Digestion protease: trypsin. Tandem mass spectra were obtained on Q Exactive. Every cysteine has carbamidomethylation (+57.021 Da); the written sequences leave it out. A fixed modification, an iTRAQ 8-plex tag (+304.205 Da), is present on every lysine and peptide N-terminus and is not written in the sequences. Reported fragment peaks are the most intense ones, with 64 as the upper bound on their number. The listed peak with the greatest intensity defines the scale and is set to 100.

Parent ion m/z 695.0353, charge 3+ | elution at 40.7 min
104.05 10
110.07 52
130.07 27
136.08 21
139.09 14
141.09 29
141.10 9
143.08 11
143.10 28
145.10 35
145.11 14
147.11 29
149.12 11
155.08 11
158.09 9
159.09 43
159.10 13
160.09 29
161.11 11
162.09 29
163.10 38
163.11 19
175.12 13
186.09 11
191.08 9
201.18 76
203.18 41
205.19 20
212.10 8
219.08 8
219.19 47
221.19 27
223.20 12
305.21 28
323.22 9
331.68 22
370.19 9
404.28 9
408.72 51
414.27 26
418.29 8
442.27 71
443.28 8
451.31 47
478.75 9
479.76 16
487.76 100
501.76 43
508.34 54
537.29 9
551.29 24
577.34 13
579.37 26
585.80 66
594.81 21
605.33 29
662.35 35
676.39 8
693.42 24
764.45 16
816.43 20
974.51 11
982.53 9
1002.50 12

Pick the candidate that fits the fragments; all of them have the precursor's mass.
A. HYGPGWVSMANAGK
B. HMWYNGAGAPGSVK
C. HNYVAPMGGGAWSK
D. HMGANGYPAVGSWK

Which one? A, HYGPGWVSMANAGK. Matched b and y ions: 16 for A, 2 for B, 2 for C and 2 for D.

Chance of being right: 99%
Peak assignments: 104.05 Imm-M, 110.07 Imm-H, 136.08 Imm-Y, 155.08 internal-GP, 158.09 internal-AN-CO, 159.09 Imm-W, 186.09 internal-AN, 191.08 internal-SM-CO, 212.10 internal-GPG, 219.08 internal-SM, 305.21 cleaved tag, 331.68 b3²⁺, 408.72 b5²⁺, 414.27 a1, 442.27 b1, 451.31 y1, 501.76 b6²⁺, 508.34 y2, 551.29 b7²⁺, 577.34 a2, 579.37 y3, 585.80 b8-H2O²⁺, 594.81 b8²⁺, 605.33 b2, 662.35 b3, 676.39 y4-NH3, 693.42 y4, 764.45 y5, 816.43 b5, 974.51 a6, 982.53 y7, 1002.50 b6